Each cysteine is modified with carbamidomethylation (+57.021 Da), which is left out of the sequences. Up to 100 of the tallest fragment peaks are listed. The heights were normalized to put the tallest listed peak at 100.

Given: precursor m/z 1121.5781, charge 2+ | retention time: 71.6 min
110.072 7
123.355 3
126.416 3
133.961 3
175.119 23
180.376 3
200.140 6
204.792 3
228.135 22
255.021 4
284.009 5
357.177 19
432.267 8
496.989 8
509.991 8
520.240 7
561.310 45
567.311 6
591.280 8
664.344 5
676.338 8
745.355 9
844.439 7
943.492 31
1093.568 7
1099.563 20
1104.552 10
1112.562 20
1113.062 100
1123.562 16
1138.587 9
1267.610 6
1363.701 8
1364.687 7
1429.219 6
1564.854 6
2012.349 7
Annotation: y1 175.12, a2 200.14, b2 228.14, b3 357.18, y3 432.27, b4 520.24, y4 561.31, b5 591.28, y5 676.34, b7-H2O 745.36, y16²⁺ 943.49, b10 1104.55, prec-H2O²⁺ 1112.56, prec-NH3²⁺ 1113.06, y9 1138.59, y11-NH3 1363.70
Assignment: NLEYAATVLESVYIDETRR
Posterior probability: 99%
PTMs: none; Molecular formula: C98H156N26O34; Monoisotopic mass: 2241.1277 Da; Intensity explained: 70%; Bonds covered: 9 of 18; Observed mass: 2241.142 Da; Order taken from the database: N1-L2, A6-E10, S11-I14, T17-R18

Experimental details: Origin (species): Homo sapiens. enzyme=trypsin. Spectra were acquired by HCD fragmentation.